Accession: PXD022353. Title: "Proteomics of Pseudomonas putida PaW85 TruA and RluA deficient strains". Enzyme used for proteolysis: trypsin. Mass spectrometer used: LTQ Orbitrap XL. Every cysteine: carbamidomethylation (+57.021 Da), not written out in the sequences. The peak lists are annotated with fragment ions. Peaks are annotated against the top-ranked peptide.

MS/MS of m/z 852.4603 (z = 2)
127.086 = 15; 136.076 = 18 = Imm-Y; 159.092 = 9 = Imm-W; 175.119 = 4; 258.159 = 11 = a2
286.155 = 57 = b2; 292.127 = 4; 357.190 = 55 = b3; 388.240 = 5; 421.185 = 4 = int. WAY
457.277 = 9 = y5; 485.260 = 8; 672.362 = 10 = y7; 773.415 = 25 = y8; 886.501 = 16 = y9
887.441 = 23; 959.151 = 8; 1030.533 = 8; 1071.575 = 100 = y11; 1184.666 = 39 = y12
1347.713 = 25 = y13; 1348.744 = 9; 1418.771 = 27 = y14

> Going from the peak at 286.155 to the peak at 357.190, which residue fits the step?
For a gap of 71.035, the match is alanine (A), with residue mass 71.037.

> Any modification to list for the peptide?
No modification to report.

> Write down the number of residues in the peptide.
A total of 16 residues.

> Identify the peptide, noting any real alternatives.
* VWAYLGQLTSQGGPVK (firm, 99%)

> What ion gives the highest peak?
The identity of the m/z 1071.575 peak is y11: the last 11 residues (GQLTSQGGPVK), charge 1+.

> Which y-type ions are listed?
y5, y7, y8, y9, y11, y12, y13 and y14.

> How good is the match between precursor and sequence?
Against the calculated m/z of 852.4594, the error is +1.1 ppm.